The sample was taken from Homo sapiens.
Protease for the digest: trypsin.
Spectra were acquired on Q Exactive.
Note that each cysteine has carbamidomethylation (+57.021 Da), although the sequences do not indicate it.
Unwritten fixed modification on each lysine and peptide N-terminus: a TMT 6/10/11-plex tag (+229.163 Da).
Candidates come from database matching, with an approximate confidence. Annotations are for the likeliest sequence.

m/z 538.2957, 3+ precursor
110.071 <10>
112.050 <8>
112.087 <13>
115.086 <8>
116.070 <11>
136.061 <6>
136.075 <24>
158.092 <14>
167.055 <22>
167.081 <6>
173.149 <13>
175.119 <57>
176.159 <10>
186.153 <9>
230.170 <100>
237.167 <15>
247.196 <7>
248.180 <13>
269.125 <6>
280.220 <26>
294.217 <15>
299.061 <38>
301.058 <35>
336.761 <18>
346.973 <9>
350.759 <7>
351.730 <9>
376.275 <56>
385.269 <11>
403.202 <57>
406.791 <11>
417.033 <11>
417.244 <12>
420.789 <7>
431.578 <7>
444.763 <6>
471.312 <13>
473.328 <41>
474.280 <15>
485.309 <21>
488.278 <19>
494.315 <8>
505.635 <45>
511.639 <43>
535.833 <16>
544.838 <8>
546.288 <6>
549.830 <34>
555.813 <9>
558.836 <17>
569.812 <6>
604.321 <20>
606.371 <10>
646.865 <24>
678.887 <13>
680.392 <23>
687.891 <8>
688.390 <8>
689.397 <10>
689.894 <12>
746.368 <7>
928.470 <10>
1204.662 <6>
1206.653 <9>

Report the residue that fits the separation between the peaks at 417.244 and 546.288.
The gap amounts to 129.044; the matching residue is glutamate (E) at residue mass 129.043.

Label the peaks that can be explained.
175.119 y1, 417.244 y3, 546.288 y4, 746.368 y6, 294.217 b1++, 350.759 b2++, 158.092 y1-NH3, 928.470 y8-H3PO4, 385.269 b3-H3PO4++, 420.789 b4-H3PO4++, 485.309 b5-H3PO4++, 549.830 b6-H3PO4++, 606.371 b7-H3PO4++, 505.635 p-H3PO4+++, 112.087 immonium R-NH3, 230.170 intact tag

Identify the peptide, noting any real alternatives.
KLS[+79.9663]AEELER (prob. 99%)

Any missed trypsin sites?
1 skipped, after K1.

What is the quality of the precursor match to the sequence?
Computed m/z 538.2952, giving +0.9 ppm error.

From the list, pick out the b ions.
b1 and b2.

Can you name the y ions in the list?
y1, y3, y4 and y6.